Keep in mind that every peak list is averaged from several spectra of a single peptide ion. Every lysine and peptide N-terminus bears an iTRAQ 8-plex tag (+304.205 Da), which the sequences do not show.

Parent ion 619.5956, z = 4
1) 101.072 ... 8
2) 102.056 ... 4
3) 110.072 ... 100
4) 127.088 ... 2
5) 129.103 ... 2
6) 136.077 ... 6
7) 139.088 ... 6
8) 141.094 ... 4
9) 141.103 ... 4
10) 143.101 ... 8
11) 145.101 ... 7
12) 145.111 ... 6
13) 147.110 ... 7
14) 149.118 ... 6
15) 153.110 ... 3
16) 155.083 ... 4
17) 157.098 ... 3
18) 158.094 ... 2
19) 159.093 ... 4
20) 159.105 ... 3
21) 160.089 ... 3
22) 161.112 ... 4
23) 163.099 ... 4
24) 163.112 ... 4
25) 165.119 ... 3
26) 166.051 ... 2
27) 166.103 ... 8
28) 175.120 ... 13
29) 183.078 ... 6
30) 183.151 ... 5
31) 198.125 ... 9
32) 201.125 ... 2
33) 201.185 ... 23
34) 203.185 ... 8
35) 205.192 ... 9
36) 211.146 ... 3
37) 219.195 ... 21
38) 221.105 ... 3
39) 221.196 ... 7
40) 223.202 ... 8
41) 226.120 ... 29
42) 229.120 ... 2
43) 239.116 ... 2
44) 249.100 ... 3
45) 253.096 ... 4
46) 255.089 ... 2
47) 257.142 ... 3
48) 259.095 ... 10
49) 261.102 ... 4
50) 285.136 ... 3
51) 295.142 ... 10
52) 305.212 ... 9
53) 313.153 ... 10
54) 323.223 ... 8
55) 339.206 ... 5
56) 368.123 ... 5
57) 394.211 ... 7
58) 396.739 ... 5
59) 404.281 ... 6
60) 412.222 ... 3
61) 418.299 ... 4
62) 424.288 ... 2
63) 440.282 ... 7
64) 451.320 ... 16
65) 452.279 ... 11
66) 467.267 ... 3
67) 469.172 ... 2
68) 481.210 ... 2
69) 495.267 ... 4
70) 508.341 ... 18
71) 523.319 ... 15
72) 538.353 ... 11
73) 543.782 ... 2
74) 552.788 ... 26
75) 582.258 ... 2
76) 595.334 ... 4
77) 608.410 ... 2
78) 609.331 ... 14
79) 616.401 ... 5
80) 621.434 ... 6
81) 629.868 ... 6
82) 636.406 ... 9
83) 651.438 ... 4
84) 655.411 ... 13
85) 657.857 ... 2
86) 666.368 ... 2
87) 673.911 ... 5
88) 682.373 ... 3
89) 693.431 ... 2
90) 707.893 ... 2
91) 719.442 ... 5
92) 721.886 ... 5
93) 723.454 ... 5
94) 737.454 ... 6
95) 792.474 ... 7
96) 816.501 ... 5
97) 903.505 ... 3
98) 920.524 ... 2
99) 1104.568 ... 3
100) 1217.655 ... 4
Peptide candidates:
1. FALTHDDLPQLQHFGK, probability 0.99
Mods: only the fixed ones | Calculated mass: 2474.3532 Da | Matched intensity: 44% | Bonds covered: 13 of 15 | Protein's organism: Escherichia coli | Order not fixed by the main ion series: H5-D7
Marked peaks:
y1 451.32
y2 508.34
y3 655.41
y4 792.47
y4²⁺ 396.74
y5 920.52
y8²⁺ 629.87
b1 452.28
b2 523.32
b3 636.41
b4 737.45
b7 1104.57
b7²⁺ 552.79
b8 1217.66
b8²⁺ 609.33
b9²⁺ 657.86
b10²⁺ 721.89
y5-NH3 903.51
b4-H2O 719.44
b7-H2O²⁺ 543.78
a1 424.29
a3 608.41
internal LPQ 339.21
internal HDD 368.12
internal PQLQ 467.27
internal THDD 469.17
internal HDDL 481.21
imm. Q 101.07
imm. H 110.07
tag ion 305.21

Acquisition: Sampled organism(s): Escherichia coli. The technique used to fragment the peptides was HCD.